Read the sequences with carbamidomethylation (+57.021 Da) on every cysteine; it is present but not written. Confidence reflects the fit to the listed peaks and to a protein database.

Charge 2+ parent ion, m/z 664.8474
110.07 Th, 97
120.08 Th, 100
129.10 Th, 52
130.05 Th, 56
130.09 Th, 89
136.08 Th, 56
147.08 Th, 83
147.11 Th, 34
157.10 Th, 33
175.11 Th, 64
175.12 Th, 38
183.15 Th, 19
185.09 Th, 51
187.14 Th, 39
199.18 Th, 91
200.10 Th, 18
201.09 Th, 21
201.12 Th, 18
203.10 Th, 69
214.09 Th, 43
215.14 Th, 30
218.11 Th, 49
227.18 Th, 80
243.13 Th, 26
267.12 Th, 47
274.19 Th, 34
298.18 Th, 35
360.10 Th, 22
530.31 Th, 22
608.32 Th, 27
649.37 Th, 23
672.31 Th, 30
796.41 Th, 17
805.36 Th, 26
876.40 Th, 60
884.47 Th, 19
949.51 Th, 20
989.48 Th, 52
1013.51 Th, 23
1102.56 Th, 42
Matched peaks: 147.08 is y(1), 218.11 is y(2), 672.31 is y(6), 884.47 is y(8), 1013.51 is y(9), 203.10 is b(2), 130.05 is y(1)-NH3, 200.10 is y(2)-H2O, 201.09 is y(2)-NH3, 608.32 is y(6)-CH4SO, 949.51 is y(9)-CH4SO, 185.09 is b(2)-H2O, 298.18 is b(3)-H2O, 175.11 is a(2), 110.07 is H immonium
Match: TTIEVIHGLM(ox)AQ [high]
Mods: oxidation on M10
Theoretical neutral mass: 1327.6806 Da
Precursor mass error: -0.3 ppm
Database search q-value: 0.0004
Cleavage: one end was not made by the enzyme
Residues whose order the peaks leave open: V5-I6, H7-M10

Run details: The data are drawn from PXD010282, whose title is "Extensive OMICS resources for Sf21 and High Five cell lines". Species in the dataset: Spodoptera frugiperda and Trichoplusia ni. Conditions of this sample: strain: Sf21; material: cells; extract: tryptic peptides, high pH reversed-phase prefractionated; method: MaxQuant Andromeda peak list, HCD FTMS. The proteins had been digested by trypsin. The peak lists were processed by MaxQuant, which moves fragments of known charge to their 1+ m/z.